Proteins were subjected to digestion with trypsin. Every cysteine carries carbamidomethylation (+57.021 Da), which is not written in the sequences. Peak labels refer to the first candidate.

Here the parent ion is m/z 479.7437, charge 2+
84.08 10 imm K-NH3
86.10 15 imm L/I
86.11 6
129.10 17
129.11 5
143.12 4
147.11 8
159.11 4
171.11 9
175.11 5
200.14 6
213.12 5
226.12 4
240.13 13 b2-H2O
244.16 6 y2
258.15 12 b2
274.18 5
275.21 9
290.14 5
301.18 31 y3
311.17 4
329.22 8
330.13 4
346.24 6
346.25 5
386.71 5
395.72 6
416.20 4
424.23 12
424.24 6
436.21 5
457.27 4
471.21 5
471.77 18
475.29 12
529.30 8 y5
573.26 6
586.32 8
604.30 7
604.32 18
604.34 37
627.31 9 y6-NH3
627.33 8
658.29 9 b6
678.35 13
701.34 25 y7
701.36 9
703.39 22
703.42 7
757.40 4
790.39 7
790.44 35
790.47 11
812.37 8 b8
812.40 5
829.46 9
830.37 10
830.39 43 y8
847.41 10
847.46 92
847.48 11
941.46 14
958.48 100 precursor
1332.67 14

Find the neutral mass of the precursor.
957.473 Da, from (m/z − 1.00728) × 2.

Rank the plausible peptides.
KEGDLDGPK
Certainty: 99%